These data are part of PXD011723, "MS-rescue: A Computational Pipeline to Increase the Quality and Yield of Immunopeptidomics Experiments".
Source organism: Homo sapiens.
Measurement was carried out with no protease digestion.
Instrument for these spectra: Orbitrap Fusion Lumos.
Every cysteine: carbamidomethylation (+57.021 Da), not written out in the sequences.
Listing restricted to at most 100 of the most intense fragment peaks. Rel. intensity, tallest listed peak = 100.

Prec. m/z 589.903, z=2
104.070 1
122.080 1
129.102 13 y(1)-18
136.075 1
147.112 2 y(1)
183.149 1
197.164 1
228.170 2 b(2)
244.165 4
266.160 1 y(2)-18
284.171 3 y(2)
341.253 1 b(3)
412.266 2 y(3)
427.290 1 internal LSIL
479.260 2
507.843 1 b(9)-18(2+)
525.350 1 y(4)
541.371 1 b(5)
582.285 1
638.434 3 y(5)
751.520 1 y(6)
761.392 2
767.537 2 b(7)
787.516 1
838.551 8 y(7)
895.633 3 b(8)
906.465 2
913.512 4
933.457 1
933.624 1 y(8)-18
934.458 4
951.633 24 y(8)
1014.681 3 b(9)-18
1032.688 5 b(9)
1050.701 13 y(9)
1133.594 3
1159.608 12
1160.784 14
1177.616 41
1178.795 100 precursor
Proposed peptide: KVLSILLKHK [very strong]
PTMs: none; Elemental formula: C56H103N15O12; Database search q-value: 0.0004; Organism: Homo sapiens; Residues the ladder does not order: none